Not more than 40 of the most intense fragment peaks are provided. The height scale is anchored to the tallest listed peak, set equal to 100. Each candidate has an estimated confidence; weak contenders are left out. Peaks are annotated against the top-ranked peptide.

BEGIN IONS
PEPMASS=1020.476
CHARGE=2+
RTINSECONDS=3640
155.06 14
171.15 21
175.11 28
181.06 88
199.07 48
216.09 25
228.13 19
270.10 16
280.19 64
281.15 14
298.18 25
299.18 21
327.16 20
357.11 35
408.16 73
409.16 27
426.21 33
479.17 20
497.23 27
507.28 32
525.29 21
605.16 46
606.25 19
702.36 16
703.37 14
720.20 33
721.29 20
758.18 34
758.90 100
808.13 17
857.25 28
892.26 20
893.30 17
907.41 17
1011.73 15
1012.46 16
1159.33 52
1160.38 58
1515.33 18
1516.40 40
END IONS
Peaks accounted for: y1 = 175.11, y5 = 605.16, y6 = 720.20, y8 = 892.26, y11 = 1159.33, y15 = 1515.33, y15++ = 758.18, y16++ = 808.13, y18++ = 907.41, b3 = 228.13, b5 = 426.21, b6 = 525.29, y6-H2O = 702.36, b5-H2O = 408.16, b6-H2O = 507.28, a6 = 497.23, precursor-H2O++ = 1011.73, b5-H2O M+1 = 409.16, y5 M+1 = 606.25
Peptide call: AGVPTVPGSDGPLGDDMNANR, high, 90%
Share of listed intensity explained: 44% | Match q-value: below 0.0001 | Observed mass: 2038.937 Da | Order not shown by the fragments: A1-V3, P4-T5, P7-D10, G11-L13, G14-D15, M17-N20

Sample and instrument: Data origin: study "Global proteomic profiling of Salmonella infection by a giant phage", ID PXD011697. Sample from Salmonella phage SPN3US. Cells pelleted, boiled in SDS buffer, separated on 12% SDS-PAGE, each lane cut into six slices, reduced (TCEP), alkylated (iodoacetamide), trypsin digested in gel; HPLC-ESI-MS/MS on Orbitrap Fusion Lumos. The protease here was trypsin. The data come from Orbitrap Fusion Lumos. Expect fragment mass errors of up to 0.5 m/z.